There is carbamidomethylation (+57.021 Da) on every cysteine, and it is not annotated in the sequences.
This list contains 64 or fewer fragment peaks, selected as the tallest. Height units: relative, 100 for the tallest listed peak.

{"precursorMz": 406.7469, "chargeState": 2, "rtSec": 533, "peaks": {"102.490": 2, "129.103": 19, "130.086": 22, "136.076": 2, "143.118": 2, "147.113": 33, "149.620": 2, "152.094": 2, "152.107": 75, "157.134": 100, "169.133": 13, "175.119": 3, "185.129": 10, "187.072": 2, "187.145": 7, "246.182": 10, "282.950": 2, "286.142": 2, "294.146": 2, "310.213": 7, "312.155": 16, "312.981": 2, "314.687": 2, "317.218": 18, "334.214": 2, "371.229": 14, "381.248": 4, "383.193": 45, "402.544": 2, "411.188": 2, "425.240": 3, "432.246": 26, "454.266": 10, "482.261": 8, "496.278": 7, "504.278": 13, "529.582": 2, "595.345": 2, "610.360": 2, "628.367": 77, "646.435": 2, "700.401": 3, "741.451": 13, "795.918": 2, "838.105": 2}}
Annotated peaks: 129.103 y1-H2O, 130.086 y1-NH3, 147.113 y1, 157.134 a2, 185.129 b2, 187.072 DA internal, 246.182 y2, 286.142 DAV internal, 310.213 LK[+68.0262] internal, 312.155 K[+68.0262]D internal, 314.687 y5 2+, 317.218 y3, 371.229 y6 2+, 381.248 b3, 383.193 K[+68.0262]DA internal, 425.240 LK[+68.0262]D internal, 432.246 y4, 482.261 K[+68.0262]DAV internal, 496.278 b4, 610.360 y5-H2O, 628.367 y5, 741.451 y6
Candidate: ALK[+68.0262]DAVK, 0.99
PTMs: crotonylation on K3 | Elemental formula: C37H65N9O11 | Theoretical neutral mass: 811.4804 Da | Explained intensity: 74% | Cleavages seen: 6 of 6 | Source protein: DNA-binding protein HU-alpha (hupA, P0ACF2) | Organism: Escherichia coli | Residues the ladder does not order: none

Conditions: Taxonomy: Escherichia coli. The study asks whether lysine crotonylation occurs in Escherichia coli and how the crotonyltransferase YjgM affects polymyxin resistance through crotonylation of PmrA. Crotonylated peptides were enriched from whole-cell protein digests and analysed by LC-MS/MS. Only one wild-type run is deposited here. The proteins underwent trypsin digestion. Data were collected with HCD fragmentation on Q Exactive.